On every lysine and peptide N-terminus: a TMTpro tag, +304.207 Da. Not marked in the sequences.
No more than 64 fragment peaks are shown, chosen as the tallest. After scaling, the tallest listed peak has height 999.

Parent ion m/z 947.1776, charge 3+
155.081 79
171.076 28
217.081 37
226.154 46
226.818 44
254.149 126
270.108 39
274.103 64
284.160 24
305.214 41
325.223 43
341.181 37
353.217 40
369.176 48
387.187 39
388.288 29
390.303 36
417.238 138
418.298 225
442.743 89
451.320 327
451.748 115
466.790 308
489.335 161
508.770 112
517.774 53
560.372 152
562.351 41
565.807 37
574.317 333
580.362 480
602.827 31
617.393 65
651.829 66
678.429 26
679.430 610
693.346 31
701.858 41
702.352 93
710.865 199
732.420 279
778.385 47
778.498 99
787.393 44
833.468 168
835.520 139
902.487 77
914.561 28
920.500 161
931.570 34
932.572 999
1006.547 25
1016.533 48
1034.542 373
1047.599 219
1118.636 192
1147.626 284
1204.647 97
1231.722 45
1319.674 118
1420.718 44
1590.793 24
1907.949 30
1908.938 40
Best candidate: IAAGDTSNLGDTSTLADPGVVEK (99%)
Theoretical neutral mass: 2838.5108 Da; Precursor error: +0.1 ppm; Matched intensity: 79%; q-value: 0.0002; Precursor neutral mass: 2838.511 Da; Order taken from the database: S13-T14
Peak labels: 155.08 -> internal PG | 217.08 -> internal DT | 254.15 -> internal PGV | 270.11 -> internal DPG | 274.10 -> internal GDT | 305.21 -> whole tag | 353.22 -> internal PGVV | 369.18 -> internal DPGV | 387.19 -> internal LGDT | 390.30 -> a1 | 418.30 -> b1 | 451.32 -> y1 | 466.79 -> y6 2+ | 489.34 -> b2 | 560.37 -> b3 | 562.35 -> y2-H2O | 580.36 -> y2 | 617.39 -> b4 | 679.43 -> y3 | 732.42 -> b5 | 778.50 -> y4 | 833.47 -> b6 | 835.52 -> y5 | 902.49 -> b7-H2O | 914.56 -> y6-H2O | 920.50 -> b7 | 932.57 -> y6 | 1006.55 -> a8 | 1016.53 -> b8-H2O | 1034.54 -> b8 | 1047.60 -> y7 | 1118.64 -> y8 | 1147.63 -> b9 | 1204.65 -> b10 | 1231.72 -> y9 | 1319.67 -> b11 | 1420.72 -> b12 | 1590.79 -> b14-H2O | 1907.95 -> b17 | 1908.94 -> b17 isotope

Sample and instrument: For digestion, trypsin was used. Acquisition was done on Orbitrap Fusion Lumos.